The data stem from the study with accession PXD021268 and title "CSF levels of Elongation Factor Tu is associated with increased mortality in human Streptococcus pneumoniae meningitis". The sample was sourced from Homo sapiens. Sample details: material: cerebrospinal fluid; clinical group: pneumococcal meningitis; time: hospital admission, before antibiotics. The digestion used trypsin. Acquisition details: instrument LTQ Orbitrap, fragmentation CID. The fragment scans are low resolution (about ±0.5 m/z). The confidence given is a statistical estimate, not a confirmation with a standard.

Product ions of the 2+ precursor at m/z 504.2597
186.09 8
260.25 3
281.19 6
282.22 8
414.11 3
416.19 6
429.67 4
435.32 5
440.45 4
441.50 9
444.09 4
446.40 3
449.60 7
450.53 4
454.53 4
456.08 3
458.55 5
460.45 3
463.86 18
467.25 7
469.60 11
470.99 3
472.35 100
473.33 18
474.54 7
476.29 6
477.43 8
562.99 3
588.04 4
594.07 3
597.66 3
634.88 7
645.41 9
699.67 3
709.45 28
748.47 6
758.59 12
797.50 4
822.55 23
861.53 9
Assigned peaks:
260.25 → y2 +LK
709.45 → y6
822.55 → y7 +L
186.09 → b1 +[+57.0215]-K
748.47 → b6
861.53 → b7 +L
282.22 → b2-NH3
Match: [+57.0215]-KLC[+57.0215]M[+15.9949]AALK (favoured, 80%); K[+57.0215]LC[+57.0215]M[+15.9949]AALK (outside chance, 10%)
Same sequence; the site is what is uncertain.
Precursor neutral mass: 1006.505 Da